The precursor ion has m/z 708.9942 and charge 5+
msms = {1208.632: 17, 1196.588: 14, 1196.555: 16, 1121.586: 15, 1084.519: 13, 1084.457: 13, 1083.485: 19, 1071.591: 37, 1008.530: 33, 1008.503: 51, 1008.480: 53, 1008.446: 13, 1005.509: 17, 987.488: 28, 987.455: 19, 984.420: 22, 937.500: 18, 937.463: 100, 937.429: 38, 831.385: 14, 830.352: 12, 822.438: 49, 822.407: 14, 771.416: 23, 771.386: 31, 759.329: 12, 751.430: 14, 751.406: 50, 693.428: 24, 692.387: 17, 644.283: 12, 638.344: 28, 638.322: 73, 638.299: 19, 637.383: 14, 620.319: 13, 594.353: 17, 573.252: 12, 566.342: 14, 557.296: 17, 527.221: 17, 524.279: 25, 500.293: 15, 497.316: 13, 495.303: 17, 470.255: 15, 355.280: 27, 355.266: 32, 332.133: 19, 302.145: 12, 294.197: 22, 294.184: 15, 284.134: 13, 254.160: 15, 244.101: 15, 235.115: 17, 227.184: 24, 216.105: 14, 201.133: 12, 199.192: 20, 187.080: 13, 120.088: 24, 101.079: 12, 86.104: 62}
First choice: KEGEEADAPGVIPGIVGAVVVAVAGAISSFIAYQKK
ID confidence: probable, 90%
Modifications: none; Molecular formula: C161H262N40O49; Precursor mass error: +3.0 ppm; Cleavages seen: 9 of 35; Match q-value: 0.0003; Protein: CD99 antigen (CD99, P14209); Position in protein: 116-151; Stretches of unproven order: K1-E5, P9-G10, P13-V23, A24-I27, S28-K36
Ion assignments: y9 1071.591, y13^2 692.387, b5 573.252, b6 644.283, b7 759.329, b8 830.352, b10 984.420, b11 1083.485, b12 1196.588, b13-H2O^2 638.322

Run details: The material is from Homo sapiens. The sample was digested using trypsin. Run on TripleTOF 5600.